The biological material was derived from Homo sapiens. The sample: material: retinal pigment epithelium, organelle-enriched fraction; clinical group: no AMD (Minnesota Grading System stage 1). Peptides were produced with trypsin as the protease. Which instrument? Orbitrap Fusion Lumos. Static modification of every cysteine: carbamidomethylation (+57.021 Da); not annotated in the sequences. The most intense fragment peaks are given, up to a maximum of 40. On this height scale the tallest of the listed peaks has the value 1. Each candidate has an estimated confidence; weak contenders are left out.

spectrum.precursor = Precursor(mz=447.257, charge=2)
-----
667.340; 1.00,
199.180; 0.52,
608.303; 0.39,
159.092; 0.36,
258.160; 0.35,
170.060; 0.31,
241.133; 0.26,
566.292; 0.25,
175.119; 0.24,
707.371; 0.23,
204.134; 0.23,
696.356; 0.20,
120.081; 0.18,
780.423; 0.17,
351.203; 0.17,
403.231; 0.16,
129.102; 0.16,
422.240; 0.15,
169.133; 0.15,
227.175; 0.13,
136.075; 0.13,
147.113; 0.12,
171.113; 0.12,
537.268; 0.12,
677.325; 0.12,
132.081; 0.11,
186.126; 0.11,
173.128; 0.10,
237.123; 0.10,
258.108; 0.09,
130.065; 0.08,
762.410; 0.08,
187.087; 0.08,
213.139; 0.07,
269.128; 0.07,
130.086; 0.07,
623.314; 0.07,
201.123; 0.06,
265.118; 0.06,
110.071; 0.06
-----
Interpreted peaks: y_1 +R at 175.119, y_3 +LD at 403.231, y_4 +Y at 566.292, y_5 +T at 667.340, y_6 +L at 780.423, b_2 +LL at 227.175, y_6-H2O at 762.410, a_2 at 199.180, imm(Y) at 136.075
Top candidate: LLTYLDR
How sure: 99%
PTMs: none
Theoretical neutral mass: 892.5018 Da
Backbone bonds with an ion: 5 of 6
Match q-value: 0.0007
From protein: NBAS subunit of NRZ tethering complex (NBAS, A2RRP1)
Organism: Homo sapiens
Precursor neutral mass: 892.499 Da
Apparently also in the isolation window: WVADAFGK (2+, m/z 447.23): y_1 at 147.113, y_2 at 204.134, y_3 at 351.203, y_4 at 422.240, y_5 at 537.268, y_6 at 608.303, y_7 at 707.371